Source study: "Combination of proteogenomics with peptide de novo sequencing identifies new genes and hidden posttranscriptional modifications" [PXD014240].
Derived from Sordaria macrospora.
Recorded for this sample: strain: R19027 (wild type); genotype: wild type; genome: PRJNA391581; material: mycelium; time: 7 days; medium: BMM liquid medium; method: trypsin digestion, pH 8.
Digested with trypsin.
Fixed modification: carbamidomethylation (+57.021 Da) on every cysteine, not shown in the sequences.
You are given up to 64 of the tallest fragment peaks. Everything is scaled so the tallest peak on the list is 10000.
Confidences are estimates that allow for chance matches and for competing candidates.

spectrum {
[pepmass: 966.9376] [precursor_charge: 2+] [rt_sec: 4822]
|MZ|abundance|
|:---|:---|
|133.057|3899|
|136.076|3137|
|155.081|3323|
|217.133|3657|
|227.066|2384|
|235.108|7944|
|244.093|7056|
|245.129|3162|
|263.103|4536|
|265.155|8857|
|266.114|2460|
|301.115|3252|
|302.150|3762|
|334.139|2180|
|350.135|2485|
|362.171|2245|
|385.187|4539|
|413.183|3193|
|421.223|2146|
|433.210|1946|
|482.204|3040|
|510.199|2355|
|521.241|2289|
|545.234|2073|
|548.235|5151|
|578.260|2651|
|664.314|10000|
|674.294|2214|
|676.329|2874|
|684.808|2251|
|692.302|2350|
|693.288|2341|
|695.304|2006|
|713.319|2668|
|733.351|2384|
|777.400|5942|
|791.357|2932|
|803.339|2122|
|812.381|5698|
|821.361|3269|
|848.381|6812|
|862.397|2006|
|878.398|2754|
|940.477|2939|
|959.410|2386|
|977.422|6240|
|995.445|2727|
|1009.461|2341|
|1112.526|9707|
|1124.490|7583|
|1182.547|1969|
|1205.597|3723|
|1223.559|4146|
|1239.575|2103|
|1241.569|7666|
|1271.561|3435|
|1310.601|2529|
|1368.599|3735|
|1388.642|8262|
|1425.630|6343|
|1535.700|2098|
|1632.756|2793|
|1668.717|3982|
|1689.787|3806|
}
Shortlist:
- DQGPFFEGDKPTYADFV	99%
Modified residues: none | Molecular formula: C90H121N19O29 | Share of listed intensity explained: 46% | Backbone bonds with an ion: 9 of 16 | Protein: GST N-terminal domain-containing protein (SMACR_00542, A0A8S9A122) | Location: 196-212
Fragment matches: {"136.076": "Imm-Y", "227.066": "b2-NH3", "244.093": "b2", "265.155": "y2", "301.115": "b3", "302.150": "int GPF", "334.139": "int FEG", "350.135": "int YAD", "362.171": "y3-H2O", "433.210": "y4-H2O", "521.241": "int PFFE", "545.234": "b5", "548.235": "int PTYAD", "578.260": "int PFFEG", "674.294": "b6-H2O", "692.302": "b6", "693.288": "int PFFEGD", "695.304": "int PTYADF", "803.339": "b7-H2O", "812.381": "y7", "940.477": "y8", "1112.526": "y10", "1223.559": "y11-H2O", "1241.569": "y11", "1388.642": "y12", "1535.700": "y13", "1632.756": "y14", "1668.717": "b15", "1689.787": "y15"}